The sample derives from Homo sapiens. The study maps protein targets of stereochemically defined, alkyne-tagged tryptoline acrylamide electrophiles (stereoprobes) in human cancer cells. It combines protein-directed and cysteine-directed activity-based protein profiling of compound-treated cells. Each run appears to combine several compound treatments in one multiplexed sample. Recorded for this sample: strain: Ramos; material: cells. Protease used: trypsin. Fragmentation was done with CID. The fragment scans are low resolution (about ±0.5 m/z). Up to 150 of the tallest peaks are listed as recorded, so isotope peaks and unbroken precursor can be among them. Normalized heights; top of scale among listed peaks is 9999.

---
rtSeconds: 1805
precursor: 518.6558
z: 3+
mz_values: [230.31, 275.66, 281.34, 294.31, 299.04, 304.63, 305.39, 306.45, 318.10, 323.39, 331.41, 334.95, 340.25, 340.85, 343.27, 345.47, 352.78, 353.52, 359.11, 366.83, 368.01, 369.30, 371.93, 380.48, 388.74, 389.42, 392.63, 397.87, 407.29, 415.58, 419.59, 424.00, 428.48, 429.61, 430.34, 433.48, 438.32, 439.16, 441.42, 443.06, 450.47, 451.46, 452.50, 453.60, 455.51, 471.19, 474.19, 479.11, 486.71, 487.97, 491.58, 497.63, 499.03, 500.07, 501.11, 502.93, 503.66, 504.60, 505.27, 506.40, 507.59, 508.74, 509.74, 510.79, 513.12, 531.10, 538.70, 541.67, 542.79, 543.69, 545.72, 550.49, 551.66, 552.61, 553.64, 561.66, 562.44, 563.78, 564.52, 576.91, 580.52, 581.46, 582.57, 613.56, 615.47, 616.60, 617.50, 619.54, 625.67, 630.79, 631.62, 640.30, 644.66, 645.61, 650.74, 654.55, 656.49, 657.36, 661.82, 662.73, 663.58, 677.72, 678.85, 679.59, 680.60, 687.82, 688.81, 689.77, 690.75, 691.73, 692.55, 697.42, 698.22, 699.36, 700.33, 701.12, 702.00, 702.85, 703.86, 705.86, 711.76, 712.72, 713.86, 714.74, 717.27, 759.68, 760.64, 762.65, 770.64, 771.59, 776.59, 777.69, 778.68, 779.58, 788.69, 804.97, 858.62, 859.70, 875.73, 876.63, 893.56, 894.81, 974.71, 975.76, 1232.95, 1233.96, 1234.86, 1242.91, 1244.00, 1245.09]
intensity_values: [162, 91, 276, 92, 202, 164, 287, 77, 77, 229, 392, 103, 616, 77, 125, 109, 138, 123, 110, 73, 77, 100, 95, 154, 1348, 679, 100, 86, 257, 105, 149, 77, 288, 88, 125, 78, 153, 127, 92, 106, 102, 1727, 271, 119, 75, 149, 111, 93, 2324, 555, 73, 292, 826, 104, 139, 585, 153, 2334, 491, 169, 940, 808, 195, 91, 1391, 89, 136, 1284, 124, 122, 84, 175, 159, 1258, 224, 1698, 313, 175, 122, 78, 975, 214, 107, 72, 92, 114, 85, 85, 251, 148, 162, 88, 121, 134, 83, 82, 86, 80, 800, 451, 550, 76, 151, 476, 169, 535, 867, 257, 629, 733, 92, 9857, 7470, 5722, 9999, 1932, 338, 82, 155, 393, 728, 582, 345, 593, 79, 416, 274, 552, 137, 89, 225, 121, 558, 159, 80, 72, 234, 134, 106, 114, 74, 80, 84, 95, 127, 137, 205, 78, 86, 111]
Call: (tmtpro)-SLRDVVEK(tmtpro)
Match confidence: 0.90
Mods: a TMTpro tag on the N-terminus and a TMTpro tag on K8; Elemental formula: C56[13C]14H122N14[15N]4O20; Monoisotopic mass: 1552.9434 Da; Mass error: +1.4 ppm; Intensity explained: 13%; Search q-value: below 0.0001; Protein's organism: Homo sapiens
Fragment assignments:
388.74 b4++ or y7+++
451.46 y1+
452.50 y1+ 13C
487.97 b6++
505.27 b2+
506.40 b2+ 13C
513.12 precursor-H2O+++
552.61 b7++
580.52 y2+
581.46 y2+ 13C
679.59 y3+
680.60 y3+ 13C
776.59 b4+
777.69 b4+ 13C
778.68 y4+
779.58 y4+ 13C
858.62 b5-NH3+
859.70 b5-NH3+ 13C